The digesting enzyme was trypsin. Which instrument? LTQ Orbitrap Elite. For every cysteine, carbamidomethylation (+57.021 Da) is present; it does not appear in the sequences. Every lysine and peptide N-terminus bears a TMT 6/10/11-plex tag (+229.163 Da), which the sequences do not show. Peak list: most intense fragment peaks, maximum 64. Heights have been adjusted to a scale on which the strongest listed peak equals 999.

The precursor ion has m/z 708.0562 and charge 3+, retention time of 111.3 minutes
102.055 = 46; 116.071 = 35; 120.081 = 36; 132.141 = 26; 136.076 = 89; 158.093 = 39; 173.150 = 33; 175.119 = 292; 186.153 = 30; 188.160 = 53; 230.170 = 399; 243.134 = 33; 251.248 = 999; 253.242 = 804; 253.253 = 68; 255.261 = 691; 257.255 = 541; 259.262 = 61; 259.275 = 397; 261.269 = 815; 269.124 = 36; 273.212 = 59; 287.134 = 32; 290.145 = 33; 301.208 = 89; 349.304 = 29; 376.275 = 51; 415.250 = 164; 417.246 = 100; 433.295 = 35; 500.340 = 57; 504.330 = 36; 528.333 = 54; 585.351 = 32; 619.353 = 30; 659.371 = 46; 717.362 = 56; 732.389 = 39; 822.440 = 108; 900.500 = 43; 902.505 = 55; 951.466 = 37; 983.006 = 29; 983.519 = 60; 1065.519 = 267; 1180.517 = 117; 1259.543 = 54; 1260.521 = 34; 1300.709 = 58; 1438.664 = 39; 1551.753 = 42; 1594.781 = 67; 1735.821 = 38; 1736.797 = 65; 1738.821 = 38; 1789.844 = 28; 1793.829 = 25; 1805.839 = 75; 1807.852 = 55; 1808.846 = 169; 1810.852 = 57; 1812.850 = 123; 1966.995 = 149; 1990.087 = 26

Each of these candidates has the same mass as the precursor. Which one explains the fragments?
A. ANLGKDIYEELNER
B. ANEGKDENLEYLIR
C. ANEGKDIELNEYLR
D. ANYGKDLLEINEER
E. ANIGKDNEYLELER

E, ANIGKDNEYLELER.

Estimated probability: 99%
Fragment assignments: imm E = 102.055, imm Y = 136.076, y1-NH3+ = 158.093, y1+ = 175.119, tag ion = 230.170, a1+ = 273.212, y2-NH3+ = 287.134, b1+ = 301.208, b2+ = 415.250, y3+ = 417.246, a3+ = 500.340, b3+ = 528.333, b4+ = 585.351, y5+ = 659.371, b9++ = 732.389, y6+ = 822.440, y7+ = 951.466, y8+ = 1065.519, b8+ = 1300.709